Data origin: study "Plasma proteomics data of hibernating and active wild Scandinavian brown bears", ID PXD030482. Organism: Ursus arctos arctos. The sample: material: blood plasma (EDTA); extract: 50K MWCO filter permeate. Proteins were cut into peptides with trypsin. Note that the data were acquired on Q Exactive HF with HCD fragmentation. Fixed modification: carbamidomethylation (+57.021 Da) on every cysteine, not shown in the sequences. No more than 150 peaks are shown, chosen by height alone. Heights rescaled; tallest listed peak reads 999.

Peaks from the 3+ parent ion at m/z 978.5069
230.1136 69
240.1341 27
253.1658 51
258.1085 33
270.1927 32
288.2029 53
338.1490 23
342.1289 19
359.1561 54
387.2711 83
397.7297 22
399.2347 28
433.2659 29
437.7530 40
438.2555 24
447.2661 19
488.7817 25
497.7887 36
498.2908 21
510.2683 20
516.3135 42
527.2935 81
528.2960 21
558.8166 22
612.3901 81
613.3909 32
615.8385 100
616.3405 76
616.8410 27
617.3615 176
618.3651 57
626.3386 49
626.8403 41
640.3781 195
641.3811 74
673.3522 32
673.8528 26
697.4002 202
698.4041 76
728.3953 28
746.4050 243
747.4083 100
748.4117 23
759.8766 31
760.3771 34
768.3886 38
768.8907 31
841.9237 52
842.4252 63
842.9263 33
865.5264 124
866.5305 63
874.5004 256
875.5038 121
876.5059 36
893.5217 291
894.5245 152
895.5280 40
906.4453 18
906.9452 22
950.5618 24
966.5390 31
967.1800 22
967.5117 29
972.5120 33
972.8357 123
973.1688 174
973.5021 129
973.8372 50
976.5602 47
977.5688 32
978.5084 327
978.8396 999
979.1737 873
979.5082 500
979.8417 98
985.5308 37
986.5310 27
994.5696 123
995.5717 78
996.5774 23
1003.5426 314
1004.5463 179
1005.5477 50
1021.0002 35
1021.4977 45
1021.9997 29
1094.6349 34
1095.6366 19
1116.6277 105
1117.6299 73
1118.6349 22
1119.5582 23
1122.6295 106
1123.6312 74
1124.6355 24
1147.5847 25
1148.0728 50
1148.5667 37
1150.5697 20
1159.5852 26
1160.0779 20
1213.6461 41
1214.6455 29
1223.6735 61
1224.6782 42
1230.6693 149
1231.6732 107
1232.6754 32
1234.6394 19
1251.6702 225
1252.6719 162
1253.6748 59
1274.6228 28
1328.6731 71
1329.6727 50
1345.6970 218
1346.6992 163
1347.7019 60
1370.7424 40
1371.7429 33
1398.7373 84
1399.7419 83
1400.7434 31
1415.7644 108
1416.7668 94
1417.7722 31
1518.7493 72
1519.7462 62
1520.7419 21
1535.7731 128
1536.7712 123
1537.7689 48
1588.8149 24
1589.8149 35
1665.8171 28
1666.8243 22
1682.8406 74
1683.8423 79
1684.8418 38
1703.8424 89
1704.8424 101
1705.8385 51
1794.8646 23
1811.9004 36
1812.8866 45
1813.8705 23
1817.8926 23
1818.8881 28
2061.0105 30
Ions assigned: 230.1136 [internal-TQ] | 253.1658 [b2-NH3] | 258.1085 [internal-EQ] | 270.1927 [b2] | 288.2029 [y2] | 338.1490 [internal-FW[Trp->Kynurenin]] | 359.1561 [internal-TQE] | 387.2711 [y3] | 397.7297 [b7++] | 399.2347 [b3] | 437.7530 [y7++] | 438.2555 [y7++ isotope] | 447.2661 [b8++] | 488.7817 [b9-H2O++] | 497.7887 [b9++] | 498.2908 [b9++ isotope] | 510.2683 [b4-NH3] | 516.3135 [y4] | 527.2935 [b4] | 528.2960 [b4 isotope] | 558.8166 [y9++] | 615.8385 [y10++] | 616.3405 [y10++ isotope] | 616.8410 [y10++ 2nd isotope] | 617.3615 [y5] | 618.3651 [y5 isotope] | 626.3386 [b11++] | 626.8403 [b11++ isotope] | 640.3781 [b5] | 641.3811 [b5 isotope] | 673.3522 [y11++] | 673.8528 [y11++ isotope] | 697.4002 [b6] | 698.4041 [b6 isotope] | 728.3953 [y6-H2O] | 746.4050 [y6] | 747.4083 [y6 isotope] | 748.4117 [y6 2nd isotope] | 759.8766 [y12-NH3++] | 760.3771 [y12-NH3++ isotope] | 768.3886 [y12++] | 768.8907 [y12++ isotope] | 841.9237 [y13++] | 842.4252 [y13++ isotope] | 842.9263 [y13++ 2nd isotope] | 865.5264 [a8] | 866.5305 [a8 isotope] | 874.5004 [y7] | 875.5038 [y7 isotope] | 876.5059 [y7 2nd isotope] | 893.5217 [b8] | 894.5245 [b8 isotope] | 895.5280 [b8 2nd isotope] | 906.4453 [y14++] | 906.9452 [y14++ isotope] | 972.8357 [prec-NH3+++] | 973.1688 [prec-NH3+++ isotope] | 973.5021 [prec-NH3+++ 2nd isotope] | 973.8372 [prec-NH3+++ 3rd isotope] | 976.5602 [b9-H2O] | 977.5688 [b9-H2O isotope] | 978.5084 [prec+++] | 978.8396 [prec+++ isotope] | 979.1737 [prec+++ 2nd isotope] | 979.5082 [prec+++ 3rd isotope] | 985.5308 [y8-H2O] | 986.5310 [y8-H2O isotope] | 994.5696 [b9] | 995.5717 [b9 isotope] | 996.5774 [b9 2nd isotope] | 1003.5426 [y8] | 1004.5463 [y8 isotope] | 1005.5477 [y8 2nd isotope] | 1021.0002 [y16++] | 1021.4977 [y16++ isotope] | 1021.9997 [y16++ 2nd isotope] | 1094.6349 [a10] | 1095.6366 [a10 isotope] | 1116.6277 [y9] | 1117.6299 [y9 isotope] | 1118.6349 [y9 2nd isotope] | 1122.6295 [b10] | 1123.6312 [b10 isotope] | 1124.6355 [b10 2nd isotope] | 1150.5697 [b19-NH3++] | 1213.6461 [y10-NH3] | 1214.6455 [y10-NH3 isotope] | 1223.6735 [a11] | 1224.6782 [a11 isotope] | 1230.6693 [y10] | 1231.6732 [y10 isotope] | 1232.6754 [y10 2nd isotope] | 1234.6394 [b11-NH3] | 1251.6702 [b11] | 1252.6719 [b11 isotope] | 1253.6748 [b11 2nd isotope] | 1328.6731 [y11-NH3] | 1329.6727 [y11-NH3 isotope] | 1345.6970 [y11] | 1346.6992 [y11 isotope] | 1347.7019 [y11 2nd isotope] | 1370.7424 [a12] | 1371.7429 [a12 isotope] | 1398.7373 [b12] | 1399.7419 [b12 isotope] | 1400.7434 [b12 2nd isotope] | 1518.7493 [y12-NH3] | 1519.7462 [y12-NH3 isotope] | 1520.7419 [y12-NH3 2nd isotope] | 1535.7731 [y12] | 1536.7712 [y12 isotope] | 1537.7689 [y12 2nd isotope] | 1588.8149 [b13] | 1589.8149 [b13 isotope] | 1665.8171 [y13-NH3] | 1666.8243 [y13-NH3 isotope] | 1682.8406 [y13] | 1683.8423 [y13 isotope] | 1684.8418 [y13 2nd isotope] | 1703.8424 [b14] | 1704.8424 [b14 isotope] | 1705.8385 [b14 2nd isotope] | 1794.8646 [y14-NH3] | 1817.8926 [b15] | 1818.8881 [b15 isotope]
Suggested sequence: LREQIGPVTQEFW[Trp->Kynurenin]DNLEKETEVLR
Posterior probability: 90%
Molecular formula: C129H205N35O43
Calculated monoisotopic mass: 2932.4931 Da
Share of listed intensity explained: 92%
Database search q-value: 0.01
Observed mass: 2932.499 Da